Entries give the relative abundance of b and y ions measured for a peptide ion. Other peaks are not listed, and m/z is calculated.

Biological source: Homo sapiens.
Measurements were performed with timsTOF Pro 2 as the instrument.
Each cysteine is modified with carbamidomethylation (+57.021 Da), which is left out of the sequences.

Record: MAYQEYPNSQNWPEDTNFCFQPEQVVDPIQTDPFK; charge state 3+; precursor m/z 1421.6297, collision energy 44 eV
366.15; 81 (b3)
391.23; 83 (y3)
506.26; 98 (y4)
607.31; 39 (y5)
623.25; 51 (b5)
735.37; 30 (y6)
786.31; 38 (b6)
806.91; 52 (y14²⁺)
944.48; 87 (y16²⁺)
945.50; 44 (y8)
997.41; 52 (b8)
1024.49; 86 (y17²⁺)
1060.53; 100 (y9)
1084.44; 24 (b9)
1098.03; 36 (y18²⁺)
1155.05; 51 (y19²⁺)
1159.60; 49 (y10)
1212.50; 44 (b10)
1258.67; 71 (y11)
1326.54; 65 (b11)
1376.13; 69 (y23²⁺)
1512.62; 30 (b12)

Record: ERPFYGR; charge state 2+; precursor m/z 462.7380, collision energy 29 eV
286.15; 20 (b2)
383.20; 19 (b3)
395.20; 29 (y3)
530.27; 20 (b4)
542.27; 17 (y4)
639.32; 100 (y5)
693.34; 30 (b5)
750.36; 37 (b6)

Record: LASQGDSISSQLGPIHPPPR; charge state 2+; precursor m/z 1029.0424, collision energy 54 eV
369.22; 37 (y3)
466.28; 100 (y4)
572.27; 17 (b6)
603.34; 35 (y5)
659.30; 28 (b7)
772.38; 39 (b8)
813.47; 35 (y7)
859.42; 48 (b9)
870.49; 19 (y8)
983.58; 37 (y9)
1074.51; 37 (b11)
1111.64; 20 (y10)
1187.59; 24 (b12)
1198.67; 16 (y11)
1244.61; 9 (b13)
1285.70; 16 (y12)
1398.79; 18 (y13)
1485.82; 33 (y14)

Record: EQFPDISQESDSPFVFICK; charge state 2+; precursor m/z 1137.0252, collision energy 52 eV
258.11; 100 (b2)
307.14; 57 (y2)
405.18; 15 (b3)
420.23; 77 (y3)
567.30; 73 (y4)
617.26; 83 (b5)
666.36; 62 (y5)
730.34; 84 (b6)
813.43; 42 (y6)
817.37; 44 (b7)
997.52; 53 (y8)
1074.47; 54 (b9)
1199.58; 46 (y10)
1276.53; 25 (b11)
1328.62; 47 (y11)

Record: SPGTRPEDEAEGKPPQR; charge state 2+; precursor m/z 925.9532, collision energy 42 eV
400.23; 54 (y3)
497.28; 100 (y4)
625.38; 59 (y5)
682.40; 31 (y6)
725.36; 36 (b7)
840.38; 55 (b8)
1011.52; 56 (y9)
1126.55; 41 (y10)
1169.51; 54 (b11)
1352.64; 14 (y12)

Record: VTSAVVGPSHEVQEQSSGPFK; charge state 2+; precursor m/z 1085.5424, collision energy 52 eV
359.19; 49 (b4)
458.26; 100 (b5)
535.29; 50 (y5)
557.33; 86 (b6)
614.35; 63 (b7)
622.32; 89 (y6)
711.40; 78 (b8)
1007.48; 36 (y9)
1064.54; 74 (b11)
1106.55; 72 (y10)
1235.59; 78 (y11)
1613.76; 38 (y15)

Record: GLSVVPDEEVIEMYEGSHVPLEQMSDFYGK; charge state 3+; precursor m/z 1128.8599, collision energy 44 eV
357.21; 100 (b4)
553.33; 55 (b6)
609.28; 54 (y10²⁺)
668.36; 76 (b7)
847.37; 16 (y7)
975.42; 23 (y8)
1314.60; 48 (y11)
1465.15; 78 (y25²⁺)

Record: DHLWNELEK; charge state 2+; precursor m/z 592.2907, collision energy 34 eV
253.09; 21 (b2)
276.16; 30 (y2)
366.18; 100 (b3)
389.24; 47 (y3)
518.28; 33 (y4)
552.26; 39 (b4)
632.32; 36 (y5)
666.30; 37 (b5)
795.34; 27 (b6)
818.40; 78 (y6)
908.43; 35 (b7)
931.49; 71 (y7)

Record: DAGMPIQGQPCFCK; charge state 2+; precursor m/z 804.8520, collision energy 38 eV
187.07; 69 (b2)
244.09; 62 (b3)
307.14; 67 (y2)
375.13; 47 (b4)
454.21; 24 (y3)
472.19; 49 (b5)
585.27; 50 (b6)
711.30; 98 (y5)
713.33; 78 (b7)
770.35; 48 (b8)
839.35; 41 (y6)
896.38; 100 (y7)
898.41; 38 (b9)
1024.43; 37 (y8)
1137.52; 67 (y9)
1234.57; 59 (y10)
1422.63; 47 (y12)